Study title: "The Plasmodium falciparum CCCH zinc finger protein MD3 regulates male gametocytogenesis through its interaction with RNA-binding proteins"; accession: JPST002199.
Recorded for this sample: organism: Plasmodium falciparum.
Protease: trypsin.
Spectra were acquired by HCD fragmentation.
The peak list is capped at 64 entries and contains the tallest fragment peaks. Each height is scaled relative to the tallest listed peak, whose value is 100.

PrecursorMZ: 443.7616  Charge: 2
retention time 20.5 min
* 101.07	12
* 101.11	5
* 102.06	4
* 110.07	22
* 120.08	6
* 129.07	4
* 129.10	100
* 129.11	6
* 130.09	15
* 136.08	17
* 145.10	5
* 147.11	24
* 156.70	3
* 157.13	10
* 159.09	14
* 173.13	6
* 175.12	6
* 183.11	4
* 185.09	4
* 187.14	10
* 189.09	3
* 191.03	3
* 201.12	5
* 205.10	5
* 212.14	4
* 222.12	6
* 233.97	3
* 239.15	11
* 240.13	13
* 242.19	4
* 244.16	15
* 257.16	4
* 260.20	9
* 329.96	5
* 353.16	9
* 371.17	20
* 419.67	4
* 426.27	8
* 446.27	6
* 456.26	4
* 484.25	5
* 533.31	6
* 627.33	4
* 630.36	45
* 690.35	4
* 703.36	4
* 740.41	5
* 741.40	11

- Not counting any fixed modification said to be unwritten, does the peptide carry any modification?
  Nope.

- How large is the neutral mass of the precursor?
  885.509 Da, found by subtracting 1.00728 from the m/z and multiplying the difference by 2.

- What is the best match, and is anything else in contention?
  1. KQPSWLK | confident, 99%

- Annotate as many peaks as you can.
  129.10  y1-18
630.36  y5
147.11  y1
130.09  y1-17
159.09  imm. W
240.13  b2-17
101.07  imm. Q
239.15  b2-18
741.40  y6-17
260.20  y2
446.27  y3
533.31  y4
740.41  b6
101.11  a1
257.16  b2
242.19  y2-18
627.33  b5

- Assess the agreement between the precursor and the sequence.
  That is an error of +1.6 ppm, since the calculated m/z is 443.7609.